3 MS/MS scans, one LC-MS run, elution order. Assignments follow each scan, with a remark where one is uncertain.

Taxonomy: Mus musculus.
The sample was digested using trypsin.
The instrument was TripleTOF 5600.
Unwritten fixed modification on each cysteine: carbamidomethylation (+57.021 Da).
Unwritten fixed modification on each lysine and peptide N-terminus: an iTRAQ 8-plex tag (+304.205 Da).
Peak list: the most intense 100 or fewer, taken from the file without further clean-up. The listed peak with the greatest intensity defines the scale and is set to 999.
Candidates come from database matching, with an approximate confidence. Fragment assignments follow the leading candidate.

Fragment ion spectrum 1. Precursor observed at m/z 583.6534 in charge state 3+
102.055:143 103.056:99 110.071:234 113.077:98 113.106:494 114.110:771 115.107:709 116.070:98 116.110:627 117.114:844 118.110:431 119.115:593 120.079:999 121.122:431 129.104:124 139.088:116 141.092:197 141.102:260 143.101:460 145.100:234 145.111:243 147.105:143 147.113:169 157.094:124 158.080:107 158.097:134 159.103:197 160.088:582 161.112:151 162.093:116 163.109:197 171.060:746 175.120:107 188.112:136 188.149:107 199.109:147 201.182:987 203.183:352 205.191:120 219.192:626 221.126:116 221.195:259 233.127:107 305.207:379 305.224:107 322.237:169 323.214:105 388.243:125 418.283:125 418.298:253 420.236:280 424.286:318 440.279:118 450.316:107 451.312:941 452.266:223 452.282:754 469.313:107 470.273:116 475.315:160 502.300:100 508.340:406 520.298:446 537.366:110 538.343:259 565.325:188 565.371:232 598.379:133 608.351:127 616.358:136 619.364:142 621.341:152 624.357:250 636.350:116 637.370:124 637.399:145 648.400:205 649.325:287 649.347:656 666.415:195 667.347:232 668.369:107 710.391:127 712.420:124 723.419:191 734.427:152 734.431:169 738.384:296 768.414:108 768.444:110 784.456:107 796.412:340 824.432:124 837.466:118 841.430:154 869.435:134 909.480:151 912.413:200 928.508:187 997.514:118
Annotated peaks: no ion series assigned
Peptide: none found

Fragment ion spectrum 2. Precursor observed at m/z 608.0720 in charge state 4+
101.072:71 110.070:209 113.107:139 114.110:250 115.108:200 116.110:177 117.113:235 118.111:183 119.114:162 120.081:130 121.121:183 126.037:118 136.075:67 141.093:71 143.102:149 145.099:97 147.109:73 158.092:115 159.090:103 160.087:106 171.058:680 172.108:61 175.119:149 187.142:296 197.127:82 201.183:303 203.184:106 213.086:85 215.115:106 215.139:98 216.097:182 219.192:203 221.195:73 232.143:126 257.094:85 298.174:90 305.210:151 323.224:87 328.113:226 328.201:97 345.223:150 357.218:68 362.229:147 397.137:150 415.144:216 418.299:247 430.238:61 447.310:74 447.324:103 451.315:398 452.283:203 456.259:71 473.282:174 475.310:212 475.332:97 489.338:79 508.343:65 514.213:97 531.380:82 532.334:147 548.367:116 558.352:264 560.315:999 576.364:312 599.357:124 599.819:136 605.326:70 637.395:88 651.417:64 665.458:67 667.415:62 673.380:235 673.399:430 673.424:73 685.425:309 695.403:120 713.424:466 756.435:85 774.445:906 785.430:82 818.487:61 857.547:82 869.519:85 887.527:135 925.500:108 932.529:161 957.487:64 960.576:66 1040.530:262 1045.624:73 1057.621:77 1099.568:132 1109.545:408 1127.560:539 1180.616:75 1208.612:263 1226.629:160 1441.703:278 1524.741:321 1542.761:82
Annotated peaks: no ion series assigned
Peptide: no reliable match

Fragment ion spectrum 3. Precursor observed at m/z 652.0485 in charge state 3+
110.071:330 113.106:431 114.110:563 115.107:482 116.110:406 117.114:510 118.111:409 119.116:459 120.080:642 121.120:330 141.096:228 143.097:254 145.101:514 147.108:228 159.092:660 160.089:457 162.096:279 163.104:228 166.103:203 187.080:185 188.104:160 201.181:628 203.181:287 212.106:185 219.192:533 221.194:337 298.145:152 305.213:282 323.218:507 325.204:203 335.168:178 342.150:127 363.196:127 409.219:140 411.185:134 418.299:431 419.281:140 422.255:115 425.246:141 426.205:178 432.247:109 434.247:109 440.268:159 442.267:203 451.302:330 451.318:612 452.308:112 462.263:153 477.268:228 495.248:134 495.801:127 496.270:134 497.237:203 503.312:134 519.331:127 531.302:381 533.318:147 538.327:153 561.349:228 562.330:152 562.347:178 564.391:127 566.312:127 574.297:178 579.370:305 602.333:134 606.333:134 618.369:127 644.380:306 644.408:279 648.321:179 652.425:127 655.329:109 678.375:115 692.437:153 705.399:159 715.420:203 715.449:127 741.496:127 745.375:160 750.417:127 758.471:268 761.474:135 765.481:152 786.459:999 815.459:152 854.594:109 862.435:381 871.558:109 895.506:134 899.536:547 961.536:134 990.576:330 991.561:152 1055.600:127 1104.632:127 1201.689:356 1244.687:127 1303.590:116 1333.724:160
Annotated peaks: no ion series assigned
Peptide: unknown